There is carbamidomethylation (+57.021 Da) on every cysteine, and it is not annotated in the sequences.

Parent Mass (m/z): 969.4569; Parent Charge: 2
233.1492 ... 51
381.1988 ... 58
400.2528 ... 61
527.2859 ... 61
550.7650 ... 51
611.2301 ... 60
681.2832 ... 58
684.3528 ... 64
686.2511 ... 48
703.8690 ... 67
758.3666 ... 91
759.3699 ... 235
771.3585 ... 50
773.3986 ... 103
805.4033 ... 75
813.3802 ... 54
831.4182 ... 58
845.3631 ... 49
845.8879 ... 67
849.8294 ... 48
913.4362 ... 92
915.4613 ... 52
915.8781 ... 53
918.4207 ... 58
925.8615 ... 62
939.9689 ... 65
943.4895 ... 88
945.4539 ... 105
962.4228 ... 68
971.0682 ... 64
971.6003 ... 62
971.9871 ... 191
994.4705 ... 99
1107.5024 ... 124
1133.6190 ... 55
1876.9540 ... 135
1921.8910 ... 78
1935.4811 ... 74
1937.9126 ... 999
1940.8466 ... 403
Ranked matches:
- GSLK[hydroxyisobutyryl]CAQYWPQQEEK	long shot
- GSLKCAQYWPQQEEK[hydroxyisobutyryl]	long shot
The site of the modification is ambiguous.
Observed mass: 1936.899 Da
Ion assignments under the best match: 758.3666 y6 | 1107.5024 y8 | 831.4182 b7 | 994.4705 b8 | 813.3802 b7-18 | 1937.9126 precursor

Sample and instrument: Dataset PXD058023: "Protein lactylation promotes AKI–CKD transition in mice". Source organism: Mus musculus. Sample conditions: material: kidney. Protease for the digest: trypsin. The mass spectrometer used for acquisition was timsTOF Pro. Where isotope peaks gave a fragment's charge, it was converted to its singly charged m/z.